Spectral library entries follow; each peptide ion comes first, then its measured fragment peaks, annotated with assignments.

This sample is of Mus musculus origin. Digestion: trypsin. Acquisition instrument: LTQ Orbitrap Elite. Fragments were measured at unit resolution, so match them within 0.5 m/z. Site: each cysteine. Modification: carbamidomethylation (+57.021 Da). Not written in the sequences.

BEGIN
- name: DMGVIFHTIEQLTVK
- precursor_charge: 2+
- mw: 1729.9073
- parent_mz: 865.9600
productMz:235.0, h:354
productMz:243.1, h:374
productMz:246.1, h:377, annotation:y2
productMz:247.0, h:268
productMz:258.0, h:469
productMz:285.0, h:524
productMz:286.1, h:594, annotation:b3-H2O
productMz:288.3, h:467
productMz:304.1, h:3435, annotation:b3
productMz:349.1, h:663
productMz:350.2, h:995
productMz:360.2, h:1174
productMz:375.1, h:1042, annotation:a4
productMz:382.9, h:605
productMz:387.2, h:789
productMz:403.2, h:2378, annotation:b4
productMz:414.2, h:595
productMz:427.1, h:612
productMz:442.3, h:616, annotation:y4-H2O
productMz:461.2, h:3061
productMz:465.1, h:596
productMz:477.2, h:743
productMz:516.3, h:1321, annotation:b5
productMz:517.2, h:730
productMz:526.5, h:1297
productMz:534.9, h:746, annotation:y9++
productMz:538.2, h:1224
productMz:550.3, h:3342
productMz:571.4, h:987, annotation:y5-NH3
productMz:574.5, h:966
productMz:575.3, h:1778
productMz:587.4, h:795
productMz:627.4, h:1606
productMz:628.4, h:881
productMz:651.4, h:1091
productMz:656.4, h:2206
productMz:665.0, h:2263, annotation:y11++
productMz:665.5, h:2297
productMz:673.5, h:2634
productMz:714.5, h:1677, annotation:y12++
productMz:717.5, h:2423, annotation:y6
productMz:718.6, h:2044
productMz:732.4, h:1808
productMz:732.8, h:1412
productMz:734.5, h:1277
productMz:786.5, h:1644
productMz:790.8, h:1942
productMz:800.4, h:4316, annotation:b7
productMz:809.0, h:4689
productMz:822.5, h:2888
productMz:830.7, h:5551, annotation:y7
productMz:844.0, h:3650
productMz:844.6, h:3435
productMz:848.5, h:5239
productMz:849.6, h:2458
productMz:896.4, h:1410
productMz:918.7, h:1128
productMz:924.6, h:1230
productMz:931.6, h:4899, annotation:y8
productMz:931.9, h:1556
productMz:932.4, h:1770
productMz:932.6, h:1191
productMz:933.7, h:1282
productMz:977.4, h:2922
productMz:996.8, h:1966
productMz:997.5, h:801
productMz:1010.5, h:1710
productMz:1048.5, h:1056
productMz:1050.6, h:2156, annotation:y9-H2O
productMz:1068.7, h:9999, annotation:y9
productMz:1069.7, h:5502, annotation:y9 iso1
productMz:1072.0, h:1278
productMz:1077.5, h:1388
productMz:1124.1, h:1084
productMz:1124.6, h:2308
productMz:1140.6, h:629
productMz:1143.6, h:2209, annotation:b10
productMz:1144.7, h:1699, annotation:b10 iso1
productMz:1145.8, h:658
productMz:1170.8, h:1045
productMz:1197.8, h:740, annotation:y10-H2O
productMz:1198.7, h:642
productMz:1215.8, h:7104, annotation:y10
productMz:1216.8, h:5956, annotation:y10 iso1
productMz:1218.7, h:860
productMz:1222.5, h:585
productMz:1271.6, h:464, annotation:b11
productMz:1272.7, h:2737
productMz:1294.7, h:271
productMz:1301.8, h:578
productMz:1310.9, h:717, annotation:y11-H2O
productMz:1311.8, h:677
productMz:1328.9, h:1391, annotation:y11
productMz:1329.8, h:681, annotation:y11 iso1
productMz:1384.6, h:338, annotation:b12
productMz:1385.1, h:439
productMz:1385.8, h:839
END
Match confidence: 99%

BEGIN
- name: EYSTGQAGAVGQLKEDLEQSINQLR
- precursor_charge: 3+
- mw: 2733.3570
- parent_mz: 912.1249
productMz:265.1, h:522, annotation:a2
productMz:273.0, h:213
productMz:288.1, h:676, annotation:y2
productMz:331.0, h:457
productMz:338.1, h:454
productMz:348.1, h:502
productMz:351.1, h:459
productMz:362.0, h:558, annotation:b3-H2O
productMz:373.2, h:608
productMz:398.1, h:756
productMz:399.2, h:474
productMz:416.2, h:857, annotation:y3
productMz:417.3, h:496
productMz:427.1, h:1065
productMz:445.1, h:1465
productMz:446.0, h:460
productMz:469.2, h:938
productMz:502.2, h:1389
productMz:504.3, h:440
productMz:513.3, h:470, annotation:y4-NH3
productMz:521.2, h:505
productMz:530.3, h:4077, annotation:y4
productMz:537.2, h:491
productMz:569.4, h:493
productMz:573.3, h:923
productMz:594.2, h:589
productMz:610.0, h:546
productMz:616.4, h:613
productMz:630.3, h:719
productMz:643.3, h:1756, annotation:y5
productMz:643.5, h:1409
productMz:671.3, h:989
productMz:672.3, h:896
productMz:683.3, h:1135
productMz:719.3, h:4108, annotation:b7-H2O
productMz:720.4, h:1127, annotation:b7-H2O iso1
productMz:730.4, h:9999, annotation:y6
productMz:731.4, h:1792, annotation:y6 iso1
productMz:737.0, h:1739, annotation:y12++
productMz:737.4, h:2180
productMz:776.4, h:1556, annotation:b8-H2O
productMz:784.4, h:889, annotation:y13-H2O++
productMz:793.5, h:1169, annotation:y13++
productMz:797.4, h:1055
productMz:808.7, h:1650
productMz:812.4, h:1080
productMz:847.4, h:3957, annotation:b9-H2O
productMz:858.5, h:5180, annotation:y7
productMz:859.6, h:1501, annotation:y7 iso1
productMz:886.0, h:4970, annotation:y15++
productMz:886.4, h:4577
productMz:894.5, h:1538
productMz:895.5, h:2281
productMz:900.6, h:1731
productMz:935.6, h:1993, annotation:y16++
productMz:936.1, h:1495
productMz:946.4, h:1507, annotation:b10-H2O
productMz:964.4, h:2575, annotation:b10
productMz:987.5, h:2213, annotation:y8
productMz:999.5, h:4130, annotation:y18++
productMz:1000.1, h:5952
productMz:1000.5, h:2690
productMz:1035.1, h:6352, annotation:y19++
productMz:1035.6, h:4682
productMz:1036.0, h:1322
productMz:1082.4, h:1180
productMz:1099.2, h:628, annotation:y20++
productMz:1099.6, h:1227
productMz:1100.6, h:1011
productMz:1119.2, h:618
productMz:1127.7, h:1979, annotation:y21++
productMz:1128.1, h:3156
productMz:1128.6, h:1885
productMz:1178.6, h:1983
productMz:1183.7, h:511
productMz:1215.6, h:866, annotation:y10
productMz:1221.6, h:3952, annotation:y23++
productMz:1222.2, h:3581
productMz:1222.6, h:1324
productMz:1223.6, h:695
productMz:1244.7, h:1601
productMz:1245.8, h:675
productMz:1272.2, h:999
productMz:1316.7, h:270
productMz:1325.7, h:449
productMz:1344.7, h:303, annotation:y11
productMz:1355.7, h:216
productMz:1441.7, h:147
productMz:1501.7, h:788, annotation:b15-H2O
productMz:1525.7, h:135
END
Match confidence: 99%